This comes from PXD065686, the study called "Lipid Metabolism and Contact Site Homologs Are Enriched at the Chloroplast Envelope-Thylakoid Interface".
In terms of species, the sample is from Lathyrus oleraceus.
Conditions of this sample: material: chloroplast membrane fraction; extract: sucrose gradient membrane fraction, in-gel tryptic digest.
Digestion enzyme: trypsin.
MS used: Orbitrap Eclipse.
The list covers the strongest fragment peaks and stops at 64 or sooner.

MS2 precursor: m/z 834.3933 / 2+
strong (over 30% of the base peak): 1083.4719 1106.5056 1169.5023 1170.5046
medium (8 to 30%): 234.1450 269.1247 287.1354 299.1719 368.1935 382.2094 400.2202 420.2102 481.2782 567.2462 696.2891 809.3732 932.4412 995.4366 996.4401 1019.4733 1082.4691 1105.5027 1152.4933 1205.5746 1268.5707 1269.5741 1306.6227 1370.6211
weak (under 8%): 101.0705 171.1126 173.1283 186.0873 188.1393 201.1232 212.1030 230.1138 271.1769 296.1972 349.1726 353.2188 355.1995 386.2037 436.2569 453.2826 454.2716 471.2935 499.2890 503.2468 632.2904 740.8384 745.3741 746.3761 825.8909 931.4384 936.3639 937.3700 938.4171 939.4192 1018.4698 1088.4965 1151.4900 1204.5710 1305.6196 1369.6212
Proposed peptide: LGQTVSSGELEM(ox)ADSK
Confidence: almost certain, 99%
Competing matches: none close
Formula: C67H114N18O29S; Theoretical neutral mass: 1666.7720 Da; Explained intensity: 47%; Cleavages seen: 13 of 15; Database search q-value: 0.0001; Precursor neutral mass: 1666.772 Da
Fragment matches: {"y11": 1169.5023, "b3": 299.1719, "y11-CH4SO": 1105.5027, "b4-H2O": 382.2094, "y10": 1082.4691, "y9": 995.4366, "b5-H2O": 481.2782, "b4": 400.2202, "y2": 234.1450, "GQT-H2O internal": 269.1247, "y5": 567.2462, "y6": 696.2891, "y7": 809.3732, "y12": 1268.5707, "y4": 420.2102, "GQT internal": 287.1354, "Q immonium": 101.0705, "y5-CH4SO": 503.2468, "y9-CH4SO": 931.4384, "a5": 471.2935, "y10-CH4SO": 1018.4698, "y3": 349.1726, "b2": 171.1126, "b5": 499.2890, "y12-CH4SO": 1204.5710, "y13": 1369.6212, "y11-H2O": 1151.4900, "y8 isotope": 939.4192, "y13-CH4SO": 1305.6196, "y7-CH4SO": 745.3741, "y8": 938.4171, "y6-CH4SO": 632.2904, "a3": 271.1769, "GQTV internal": 386.2037}